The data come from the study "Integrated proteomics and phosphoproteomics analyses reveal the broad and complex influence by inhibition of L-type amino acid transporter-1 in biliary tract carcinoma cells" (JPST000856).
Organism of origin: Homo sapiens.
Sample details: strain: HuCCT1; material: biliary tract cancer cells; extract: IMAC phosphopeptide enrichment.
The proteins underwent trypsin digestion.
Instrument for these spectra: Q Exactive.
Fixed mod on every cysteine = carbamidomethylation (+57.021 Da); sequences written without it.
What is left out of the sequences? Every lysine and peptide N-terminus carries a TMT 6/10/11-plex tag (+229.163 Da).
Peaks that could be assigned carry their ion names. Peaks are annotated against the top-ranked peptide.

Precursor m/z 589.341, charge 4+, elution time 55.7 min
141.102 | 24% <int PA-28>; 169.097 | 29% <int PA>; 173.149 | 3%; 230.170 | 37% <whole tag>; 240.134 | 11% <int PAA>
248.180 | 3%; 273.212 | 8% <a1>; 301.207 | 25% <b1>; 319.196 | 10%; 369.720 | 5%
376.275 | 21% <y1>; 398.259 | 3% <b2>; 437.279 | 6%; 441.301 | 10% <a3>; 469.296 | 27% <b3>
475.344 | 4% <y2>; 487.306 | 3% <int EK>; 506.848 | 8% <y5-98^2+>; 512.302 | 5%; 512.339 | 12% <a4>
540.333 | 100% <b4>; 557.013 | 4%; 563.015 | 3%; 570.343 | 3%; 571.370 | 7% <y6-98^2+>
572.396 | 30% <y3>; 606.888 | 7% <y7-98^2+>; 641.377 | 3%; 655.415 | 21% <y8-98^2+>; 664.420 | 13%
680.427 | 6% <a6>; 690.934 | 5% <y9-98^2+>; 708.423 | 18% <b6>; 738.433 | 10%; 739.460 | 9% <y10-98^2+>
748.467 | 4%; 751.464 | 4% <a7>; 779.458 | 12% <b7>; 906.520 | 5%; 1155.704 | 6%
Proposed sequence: APAAPAAPAPAEKT(ph)PVK, confident
Elemental formula: C96[13C]12H180N22[15N]3O30P | Calculated mass: 2353.3379 Da | Intensity explained: 84% | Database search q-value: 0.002 | Species: Homo sapiens